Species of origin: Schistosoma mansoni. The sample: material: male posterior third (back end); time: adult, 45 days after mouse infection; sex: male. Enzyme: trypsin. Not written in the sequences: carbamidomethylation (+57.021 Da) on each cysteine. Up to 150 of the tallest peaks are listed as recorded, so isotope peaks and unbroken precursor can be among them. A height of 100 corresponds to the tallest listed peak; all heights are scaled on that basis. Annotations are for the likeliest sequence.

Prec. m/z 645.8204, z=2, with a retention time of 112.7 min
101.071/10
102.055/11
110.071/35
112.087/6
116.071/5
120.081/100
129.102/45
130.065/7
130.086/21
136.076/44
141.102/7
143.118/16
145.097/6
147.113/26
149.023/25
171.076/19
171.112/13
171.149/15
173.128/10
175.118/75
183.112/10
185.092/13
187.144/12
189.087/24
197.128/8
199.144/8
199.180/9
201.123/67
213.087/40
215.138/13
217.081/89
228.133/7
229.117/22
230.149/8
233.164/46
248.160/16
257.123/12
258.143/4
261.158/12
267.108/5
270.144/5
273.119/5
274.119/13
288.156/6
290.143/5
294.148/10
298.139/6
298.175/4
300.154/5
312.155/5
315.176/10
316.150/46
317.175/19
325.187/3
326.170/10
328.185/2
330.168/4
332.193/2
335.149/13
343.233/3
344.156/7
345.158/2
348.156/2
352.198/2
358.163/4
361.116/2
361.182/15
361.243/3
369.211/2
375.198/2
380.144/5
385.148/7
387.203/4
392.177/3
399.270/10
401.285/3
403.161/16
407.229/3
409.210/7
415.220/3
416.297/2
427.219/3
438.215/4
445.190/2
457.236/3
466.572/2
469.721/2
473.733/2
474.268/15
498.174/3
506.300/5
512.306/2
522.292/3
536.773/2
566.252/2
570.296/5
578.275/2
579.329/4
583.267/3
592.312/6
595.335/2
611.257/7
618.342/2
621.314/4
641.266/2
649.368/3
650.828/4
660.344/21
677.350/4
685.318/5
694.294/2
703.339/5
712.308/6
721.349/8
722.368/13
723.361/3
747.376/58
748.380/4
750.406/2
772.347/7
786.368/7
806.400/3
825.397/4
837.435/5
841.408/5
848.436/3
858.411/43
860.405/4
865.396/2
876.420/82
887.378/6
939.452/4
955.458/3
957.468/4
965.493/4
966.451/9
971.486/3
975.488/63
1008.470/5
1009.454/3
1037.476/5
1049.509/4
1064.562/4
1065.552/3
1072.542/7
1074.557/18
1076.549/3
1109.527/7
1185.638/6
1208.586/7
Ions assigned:
mz,ion
102.055,immonium E
112.087,immonium R-NH3
175.118,y_1
189.087,a_2
217.081,b_2
273.119,y_2-NH3
288.156,a_3
290.143,y_2
298.139,b_3-H2O
300.154,int IAD
316.150,b_3
328.185,int VVE
344.156,y_3-NH3
345.158,y_3-NH3 isotope
361.182,y_3
385.148,int ESW-H2O
387.203,int SWI
403.161,int ESW
415.220,b_4
457.236,y_4-NH3
474.268,y_4
660.344,y_5
747.376,y_6
748.380,y_6 isotope
858.411,y_7-H2O
876.420,y_7
957.468,y_8-H2O
975.488,y_8
1074.557,y_9
Proposed sequence: TDVVESWIADR
Chance of being right: 99%
Elemental formula: C56H87N15O20
Share of listed intensity explained: 37%
Source protein: Spectrin alpha chain (A0A5K4F8H0)
Residues: 1932-1942
Observed mass: 1289.626 Da